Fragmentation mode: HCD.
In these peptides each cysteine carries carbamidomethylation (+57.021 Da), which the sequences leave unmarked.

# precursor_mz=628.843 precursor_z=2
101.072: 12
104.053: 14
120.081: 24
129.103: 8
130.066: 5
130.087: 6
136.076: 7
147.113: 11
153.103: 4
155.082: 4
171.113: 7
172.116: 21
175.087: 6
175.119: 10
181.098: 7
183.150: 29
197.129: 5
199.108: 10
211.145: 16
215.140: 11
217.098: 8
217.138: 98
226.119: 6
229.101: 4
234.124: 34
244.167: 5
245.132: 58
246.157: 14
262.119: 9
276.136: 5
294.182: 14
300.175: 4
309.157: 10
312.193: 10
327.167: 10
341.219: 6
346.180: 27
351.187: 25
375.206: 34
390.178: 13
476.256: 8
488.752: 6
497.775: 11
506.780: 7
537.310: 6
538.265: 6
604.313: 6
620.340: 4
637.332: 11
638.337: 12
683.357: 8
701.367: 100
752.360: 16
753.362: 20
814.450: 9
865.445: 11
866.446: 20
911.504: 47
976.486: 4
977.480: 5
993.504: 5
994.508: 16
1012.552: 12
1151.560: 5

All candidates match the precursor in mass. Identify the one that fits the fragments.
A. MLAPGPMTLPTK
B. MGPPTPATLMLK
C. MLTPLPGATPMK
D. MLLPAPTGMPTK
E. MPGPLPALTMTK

C, which is MLTPLPGATPMK. Per candidate, the matched b and y ions number 4 for A, 3 for B, 12 for C, 5 for D and 2 for E.

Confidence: high, 99%
Assignments:
mz,ion
147.113,y1
375.206,y3
476.256,y4
604.313,y6
701.367,y7
351.187,y7^2
814.450,y8
911.504,y9
1012.552,y10
506.780,y10^2
245.132,b2
346.180,b3
129.103,y1-H2O
130.087,y1-NH3
683.357,y7-H2O
497.775,y10-H2O^2
217.138,a2
155.082,int PG
171.113,int TP-CO
181.098,int TP-H2O
183.150,int PL-CO
197.129,int LT-H2O
199.108,int TP
211.145,int PL
215.140,int LT
226.119,int PGA
229.101,int PM
294.182,int LTP-H2O
312.193,int LTP
327.167,int PGAT
104.053,M immonium
Further peaks fit a co-eluting peptide: NFQIDVYEAR, charge 2, m/z 627.81; its peaks: y1 175.119, y2 246.157, b2 262.119, b3 390.178, y4 538.265, y5 637.332, y6 752.360, y7 865.445, y8 993.504